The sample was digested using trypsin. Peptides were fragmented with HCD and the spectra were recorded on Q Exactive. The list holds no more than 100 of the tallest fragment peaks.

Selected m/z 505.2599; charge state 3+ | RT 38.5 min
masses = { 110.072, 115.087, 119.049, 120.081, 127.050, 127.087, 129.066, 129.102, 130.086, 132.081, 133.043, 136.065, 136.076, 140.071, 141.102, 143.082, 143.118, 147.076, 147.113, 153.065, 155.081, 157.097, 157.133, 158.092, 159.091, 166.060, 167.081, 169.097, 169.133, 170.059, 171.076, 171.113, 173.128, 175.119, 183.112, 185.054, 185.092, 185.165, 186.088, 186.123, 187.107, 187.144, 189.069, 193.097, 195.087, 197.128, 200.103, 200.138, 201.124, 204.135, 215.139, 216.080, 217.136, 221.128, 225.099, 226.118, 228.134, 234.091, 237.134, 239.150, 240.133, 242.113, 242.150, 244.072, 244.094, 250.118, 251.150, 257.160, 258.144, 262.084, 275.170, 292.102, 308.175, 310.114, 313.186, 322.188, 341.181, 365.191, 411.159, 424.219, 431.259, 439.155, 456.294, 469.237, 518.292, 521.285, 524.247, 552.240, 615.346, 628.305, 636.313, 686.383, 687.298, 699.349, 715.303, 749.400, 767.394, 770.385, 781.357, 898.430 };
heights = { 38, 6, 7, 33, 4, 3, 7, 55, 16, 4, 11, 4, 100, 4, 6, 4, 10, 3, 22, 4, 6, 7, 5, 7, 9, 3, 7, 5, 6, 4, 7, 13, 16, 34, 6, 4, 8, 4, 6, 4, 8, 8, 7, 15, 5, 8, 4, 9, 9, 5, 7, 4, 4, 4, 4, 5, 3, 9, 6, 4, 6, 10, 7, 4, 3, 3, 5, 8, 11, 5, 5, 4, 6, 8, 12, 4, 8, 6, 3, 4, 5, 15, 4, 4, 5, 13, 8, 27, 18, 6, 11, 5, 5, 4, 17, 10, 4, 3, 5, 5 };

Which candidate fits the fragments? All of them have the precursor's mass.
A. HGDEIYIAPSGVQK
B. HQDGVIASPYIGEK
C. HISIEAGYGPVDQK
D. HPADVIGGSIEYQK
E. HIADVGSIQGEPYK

Option A, HGDEIYIAPSGVQK.

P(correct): 0.99
Peaks accounted for:
Imm-H 110.072
y1-H2O 129.102
y1-NH3 130.086
Imm-Y 136.076
y1 147.113
b2 195.087
PSG internal 242.113
y2-H2O 257.160
y2-NH3 258.144
y2 275.170
b3-H2O 292.102
y6 2+ 308.175
b3 310.114
PSGV internal 341.181
a4 411.159
y4 431.259
b4 439.155
PSGVQ internal 469.237
y5 518.292
a5 524.247
b5 552.240
y6 615.346
y7 686.383
b6 715.303